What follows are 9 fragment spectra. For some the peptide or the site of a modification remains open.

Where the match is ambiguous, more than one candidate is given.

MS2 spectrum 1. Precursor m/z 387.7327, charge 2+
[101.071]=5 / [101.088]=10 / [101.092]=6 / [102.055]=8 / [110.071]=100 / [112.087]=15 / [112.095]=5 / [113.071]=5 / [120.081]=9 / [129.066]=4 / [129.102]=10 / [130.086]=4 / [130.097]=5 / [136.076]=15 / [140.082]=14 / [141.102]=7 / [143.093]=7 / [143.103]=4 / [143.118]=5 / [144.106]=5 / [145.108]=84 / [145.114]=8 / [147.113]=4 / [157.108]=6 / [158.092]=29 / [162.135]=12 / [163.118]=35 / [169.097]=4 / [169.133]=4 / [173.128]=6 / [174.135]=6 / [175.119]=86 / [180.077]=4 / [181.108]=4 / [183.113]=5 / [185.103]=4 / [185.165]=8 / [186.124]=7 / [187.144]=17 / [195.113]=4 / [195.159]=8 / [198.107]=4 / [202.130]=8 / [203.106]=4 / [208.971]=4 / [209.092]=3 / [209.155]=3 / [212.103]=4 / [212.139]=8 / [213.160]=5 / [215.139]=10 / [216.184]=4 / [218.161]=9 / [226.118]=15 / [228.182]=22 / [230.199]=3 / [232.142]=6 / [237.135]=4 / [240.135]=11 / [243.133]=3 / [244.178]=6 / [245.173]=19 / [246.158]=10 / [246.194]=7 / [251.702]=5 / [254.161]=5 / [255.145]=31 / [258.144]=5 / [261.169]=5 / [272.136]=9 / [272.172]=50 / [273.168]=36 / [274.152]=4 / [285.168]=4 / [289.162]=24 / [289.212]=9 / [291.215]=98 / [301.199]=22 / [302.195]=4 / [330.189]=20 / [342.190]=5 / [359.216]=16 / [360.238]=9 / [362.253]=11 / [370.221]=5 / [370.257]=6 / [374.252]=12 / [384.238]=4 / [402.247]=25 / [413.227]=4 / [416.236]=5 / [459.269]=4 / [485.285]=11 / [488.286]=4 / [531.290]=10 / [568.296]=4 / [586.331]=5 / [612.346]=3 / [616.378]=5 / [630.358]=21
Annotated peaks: none
Possible peptides: unknown

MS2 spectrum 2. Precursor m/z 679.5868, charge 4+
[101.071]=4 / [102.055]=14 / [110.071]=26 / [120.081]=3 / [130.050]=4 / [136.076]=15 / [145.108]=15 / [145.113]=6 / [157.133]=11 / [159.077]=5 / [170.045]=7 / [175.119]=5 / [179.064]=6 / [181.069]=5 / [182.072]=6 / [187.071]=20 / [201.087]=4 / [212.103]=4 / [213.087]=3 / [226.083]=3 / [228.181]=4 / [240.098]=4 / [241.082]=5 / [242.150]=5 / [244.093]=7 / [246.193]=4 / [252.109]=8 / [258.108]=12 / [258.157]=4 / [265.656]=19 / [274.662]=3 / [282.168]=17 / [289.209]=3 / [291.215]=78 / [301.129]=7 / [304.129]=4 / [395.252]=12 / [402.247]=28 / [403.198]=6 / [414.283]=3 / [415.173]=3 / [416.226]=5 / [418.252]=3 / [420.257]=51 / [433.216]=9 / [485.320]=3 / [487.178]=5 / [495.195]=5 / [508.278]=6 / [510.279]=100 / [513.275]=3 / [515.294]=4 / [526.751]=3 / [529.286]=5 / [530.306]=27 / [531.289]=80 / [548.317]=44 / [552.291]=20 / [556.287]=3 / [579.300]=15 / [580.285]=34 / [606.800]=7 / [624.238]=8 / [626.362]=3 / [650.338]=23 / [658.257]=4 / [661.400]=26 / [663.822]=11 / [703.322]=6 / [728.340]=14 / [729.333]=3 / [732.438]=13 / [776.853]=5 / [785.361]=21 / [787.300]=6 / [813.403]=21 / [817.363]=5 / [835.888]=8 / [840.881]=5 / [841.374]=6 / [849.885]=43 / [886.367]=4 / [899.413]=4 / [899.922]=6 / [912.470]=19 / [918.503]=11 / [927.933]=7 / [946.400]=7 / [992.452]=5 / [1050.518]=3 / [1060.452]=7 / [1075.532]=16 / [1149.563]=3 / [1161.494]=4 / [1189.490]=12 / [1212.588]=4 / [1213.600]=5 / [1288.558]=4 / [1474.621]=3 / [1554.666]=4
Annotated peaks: 175.119 = y1, 531.289 = y4, 1212.588 = y10, 282.168 = b1, 510.279 = b3, 552.291 = b8²⁺, 1213.600 = b20²⁺, 513.275 = y4-H2O, 240.098 = internal EGA-H2O, 258.108 = internal EGA, 101.071 = imm(Q), 102.055 = imm(E), 110.071 = imm(H), 136.076 = imm(Y), 145.108 = whole tag
Possible peptides:
* [iTRAQ4plex]-HEVPPHVYAVTEGAYRSM[Oxidation]LQDR (confidence 0.30)

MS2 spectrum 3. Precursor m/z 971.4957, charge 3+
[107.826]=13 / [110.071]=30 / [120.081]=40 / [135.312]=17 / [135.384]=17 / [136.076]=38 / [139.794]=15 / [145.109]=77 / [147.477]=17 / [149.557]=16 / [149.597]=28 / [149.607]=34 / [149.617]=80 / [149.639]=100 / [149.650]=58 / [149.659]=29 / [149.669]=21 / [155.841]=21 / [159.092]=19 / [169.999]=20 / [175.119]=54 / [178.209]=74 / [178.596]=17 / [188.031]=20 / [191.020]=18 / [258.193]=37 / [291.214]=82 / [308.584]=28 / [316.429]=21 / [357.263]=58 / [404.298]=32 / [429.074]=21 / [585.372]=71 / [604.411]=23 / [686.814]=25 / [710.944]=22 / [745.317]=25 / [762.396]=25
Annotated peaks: none
Possible peptides: unknown

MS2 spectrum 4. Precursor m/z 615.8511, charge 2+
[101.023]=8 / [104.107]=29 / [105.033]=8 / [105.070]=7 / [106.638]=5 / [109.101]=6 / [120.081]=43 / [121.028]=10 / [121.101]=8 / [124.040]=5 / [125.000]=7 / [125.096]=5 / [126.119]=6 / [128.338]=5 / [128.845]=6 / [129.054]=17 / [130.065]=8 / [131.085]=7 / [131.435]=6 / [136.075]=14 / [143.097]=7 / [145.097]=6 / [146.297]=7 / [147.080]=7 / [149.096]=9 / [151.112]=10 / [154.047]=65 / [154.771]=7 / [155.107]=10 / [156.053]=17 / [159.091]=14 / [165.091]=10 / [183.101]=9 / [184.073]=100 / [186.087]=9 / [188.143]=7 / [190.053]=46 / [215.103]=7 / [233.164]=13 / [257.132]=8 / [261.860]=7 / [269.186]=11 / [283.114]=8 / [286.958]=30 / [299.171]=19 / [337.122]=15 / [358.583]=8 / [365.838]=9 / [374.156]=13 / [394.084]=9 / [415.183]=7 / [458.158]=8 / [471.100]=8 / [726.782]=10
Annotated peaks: none
Possible peptides: no peptide assigned

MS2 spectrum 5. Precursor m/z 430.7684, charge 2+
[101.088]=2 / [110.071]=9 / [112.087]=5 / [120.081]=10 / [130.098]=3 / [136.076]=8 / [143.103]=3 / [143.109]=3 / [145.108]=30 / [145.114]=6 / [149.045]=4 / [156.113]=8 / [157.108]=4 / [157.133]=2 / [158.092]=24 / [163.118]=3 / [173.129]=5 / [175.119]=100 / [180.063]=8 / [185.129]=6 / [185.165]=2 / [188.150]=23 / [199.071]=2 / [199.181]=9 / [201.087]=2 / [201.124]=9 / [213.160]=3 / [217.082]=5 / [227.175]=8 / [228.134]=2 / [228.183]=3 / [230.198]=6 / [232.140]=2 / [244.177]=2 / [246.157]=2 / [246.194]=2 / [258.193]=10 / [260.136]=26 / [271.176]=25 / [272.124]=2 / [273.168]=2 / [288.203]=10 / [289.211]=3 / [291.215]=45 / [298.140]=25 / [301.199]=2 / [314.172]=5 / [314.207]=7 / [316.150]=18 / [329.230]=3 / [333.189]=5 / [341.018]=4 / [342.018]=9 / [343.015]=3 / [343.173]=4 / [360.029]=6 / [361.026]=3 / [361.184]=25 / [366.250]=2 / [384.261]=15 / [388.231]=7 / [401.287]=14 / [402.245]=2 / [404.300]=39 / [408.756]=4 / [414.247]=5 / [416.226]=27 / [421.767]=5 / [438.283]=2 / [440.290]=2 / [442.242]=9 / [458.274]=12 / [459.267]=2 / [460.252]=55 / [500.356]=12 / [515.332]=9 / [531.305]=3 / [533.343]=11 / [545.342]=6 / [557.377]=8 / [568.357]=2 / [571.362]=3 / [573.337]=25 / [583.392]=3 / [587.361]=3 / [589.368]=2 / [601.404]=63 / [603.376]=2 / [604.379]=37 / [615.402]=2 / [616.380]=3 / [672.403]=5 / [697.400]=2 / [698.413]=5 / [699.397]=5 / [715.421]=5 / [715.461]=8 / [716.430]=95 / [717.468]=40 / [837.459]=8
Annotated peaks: none
Possible peptides: no confident match

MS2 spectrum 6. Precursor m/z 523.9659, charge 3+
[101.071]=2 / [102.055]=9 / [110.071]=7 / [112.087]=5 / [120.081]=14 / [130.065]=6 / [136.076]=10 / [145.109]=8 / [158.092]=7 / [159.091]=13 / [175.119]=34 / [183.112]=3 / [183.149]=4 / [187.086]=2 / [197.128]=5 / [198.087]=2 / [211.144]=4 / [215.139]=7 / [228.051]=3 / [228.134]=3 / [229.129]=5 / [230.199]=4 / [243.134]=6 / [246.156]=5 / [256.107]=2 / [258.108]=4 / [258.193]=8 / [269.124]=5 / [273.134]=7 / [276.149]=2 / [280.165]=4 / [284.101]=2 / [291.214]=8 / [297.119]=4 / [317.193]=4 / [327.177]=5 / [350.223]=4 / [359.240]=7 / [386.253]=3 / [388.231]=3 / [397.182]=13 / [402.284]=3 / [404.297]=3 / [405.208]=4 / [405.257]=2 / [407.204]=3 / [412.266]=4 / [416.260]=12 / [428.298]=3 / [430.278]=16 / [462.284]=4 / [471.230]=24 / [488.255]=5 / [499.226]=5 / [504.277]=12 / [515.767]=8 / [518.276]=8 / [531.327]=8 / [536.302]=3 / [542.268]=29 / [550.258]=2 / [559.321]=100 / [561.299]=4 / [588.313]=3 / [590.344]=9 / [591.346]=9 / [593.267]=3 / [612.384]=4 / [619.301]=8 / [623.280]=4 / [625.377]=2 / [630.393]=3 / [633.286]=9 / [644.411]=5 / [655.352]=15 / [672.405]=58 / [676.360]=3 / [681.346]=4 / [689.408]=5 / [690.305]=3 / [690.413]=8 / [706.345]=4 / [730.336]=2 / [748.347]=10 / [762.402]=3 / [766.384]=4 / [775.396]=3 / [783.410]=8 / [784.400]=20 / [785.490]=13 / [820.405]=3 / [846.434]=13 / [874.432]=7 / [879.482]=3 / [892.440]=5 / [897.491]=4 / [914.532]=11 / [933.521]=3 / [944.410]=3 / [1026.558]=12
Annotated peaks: none
Possible peptides: no reliable match

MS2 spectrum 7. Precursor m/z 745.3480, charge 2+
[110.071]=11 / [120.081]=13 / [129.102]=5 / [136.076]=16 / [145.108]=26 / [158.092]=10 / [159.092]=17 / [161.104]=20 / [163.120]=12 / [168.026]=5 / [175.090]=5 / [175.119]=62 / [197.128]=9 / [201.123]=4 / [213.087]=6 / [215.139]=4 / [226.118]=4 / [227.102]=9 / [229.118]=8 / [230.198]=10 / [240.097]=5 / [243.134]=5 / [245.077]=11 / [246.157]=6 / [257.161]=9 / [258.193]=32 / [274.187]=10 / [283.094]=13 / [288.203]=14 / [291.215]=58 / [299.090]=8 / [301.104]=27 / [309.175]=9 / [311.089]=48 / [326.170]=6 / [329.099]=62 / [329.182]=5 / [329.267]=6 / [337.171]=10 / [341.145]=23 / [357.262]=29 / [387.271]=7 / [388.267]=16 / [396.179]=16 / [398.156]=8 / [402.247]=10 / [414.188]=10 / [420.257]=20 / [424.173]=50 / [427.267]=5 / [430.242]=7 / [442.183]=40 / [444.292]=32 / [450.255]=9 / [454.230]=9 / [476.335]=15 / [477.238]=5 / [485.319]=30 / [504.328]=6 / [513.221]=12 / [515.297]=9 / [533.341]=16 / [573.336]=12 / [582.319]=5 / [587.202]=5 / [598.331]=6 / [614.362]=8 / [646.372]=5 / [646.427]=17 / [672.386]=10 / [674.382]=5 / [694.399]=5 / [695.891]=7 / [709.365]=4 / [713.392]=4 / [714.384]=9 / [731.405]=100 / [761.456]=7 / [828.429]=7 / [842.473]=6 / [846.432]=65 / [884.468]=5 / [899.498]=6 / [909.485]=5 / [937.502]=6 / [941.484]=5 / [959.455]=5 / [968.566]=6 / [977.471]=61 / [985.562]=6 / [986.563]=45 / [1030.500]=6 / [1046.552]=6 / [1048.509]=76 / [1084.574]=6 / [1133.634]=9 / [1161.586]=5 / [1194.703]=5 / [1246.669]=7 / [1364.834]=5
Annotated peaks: none
Possible peptides: unassigned

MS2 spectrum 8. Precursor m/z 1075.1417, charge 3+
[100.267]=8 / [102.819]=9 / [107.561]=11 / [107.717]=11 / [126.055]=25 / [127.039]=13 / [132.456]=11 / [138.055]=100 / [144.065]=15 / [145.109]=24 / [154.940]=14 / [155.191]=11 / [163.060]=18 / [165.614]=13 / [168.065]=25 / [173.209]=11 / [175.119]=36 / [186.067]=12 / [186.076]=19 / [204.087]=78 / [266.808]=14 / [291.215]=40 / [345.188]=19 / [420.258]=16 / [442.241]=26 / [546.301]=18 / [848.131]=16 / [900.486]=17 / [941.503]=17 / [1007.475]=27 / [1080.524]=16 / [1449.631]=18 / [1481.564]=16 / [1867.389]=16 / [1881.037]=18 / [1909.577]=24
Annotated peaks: none
Possible peptides: unassigned

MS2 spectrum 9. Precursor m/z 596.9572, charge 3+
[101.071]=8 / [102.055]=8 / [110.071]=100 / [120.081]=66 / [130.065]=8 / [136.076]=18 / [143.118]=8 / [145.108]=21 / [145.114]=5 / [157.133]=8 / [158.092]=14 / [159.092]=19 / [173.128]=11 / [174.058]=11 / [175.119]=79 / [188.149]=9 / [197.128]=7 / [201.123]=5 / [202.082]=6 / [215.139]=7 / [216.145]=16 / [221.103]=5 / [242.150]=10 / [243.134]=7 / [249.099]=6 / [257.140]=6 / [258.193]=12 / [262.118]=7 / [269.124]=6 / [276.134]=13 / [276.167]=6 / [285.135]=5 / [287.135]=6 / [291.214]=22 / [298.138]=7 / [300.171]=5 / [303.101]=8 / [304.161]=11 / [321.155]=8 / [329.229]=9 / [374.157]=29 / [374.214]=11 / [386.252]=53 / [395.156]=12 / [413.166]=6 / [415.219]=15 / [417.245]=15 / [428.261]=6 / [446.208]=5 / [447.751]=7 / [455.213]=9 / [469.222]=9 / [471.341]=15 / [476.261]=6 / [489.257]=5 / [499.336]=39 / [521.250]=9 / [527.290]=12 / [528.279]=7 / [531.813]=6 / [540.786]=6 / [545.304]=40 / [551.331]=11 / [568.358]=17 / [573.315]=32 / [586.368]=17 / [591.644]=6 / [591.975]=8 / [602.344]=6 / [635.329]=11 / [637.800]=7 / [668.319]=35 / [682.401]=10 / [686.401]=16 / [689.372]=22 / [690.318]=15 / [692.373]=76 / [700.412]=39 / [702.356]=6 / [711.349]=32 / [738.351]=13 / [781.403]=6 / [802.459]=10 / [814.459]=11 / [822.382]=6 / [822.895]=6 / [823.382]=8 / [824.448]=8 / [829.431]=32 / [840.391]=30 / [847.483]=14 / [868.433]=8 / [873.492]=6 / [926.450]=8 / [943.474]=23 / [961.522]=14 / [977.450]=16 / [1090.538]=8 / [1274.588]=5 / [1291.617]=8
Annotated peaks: none
Possible peptides: unassigned

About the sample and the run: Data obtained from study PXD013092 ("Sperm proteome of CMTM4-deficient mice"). Species: Mus musculus. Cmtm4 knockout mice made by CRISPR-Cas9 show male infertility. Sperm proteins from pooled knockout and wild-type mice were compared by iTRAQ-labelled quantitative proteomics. Recorded for this sample: material: sperm; itraq mix: Cmtm4 knockout and wild type. Digestion: trypsin. Instrument | Q Exactive.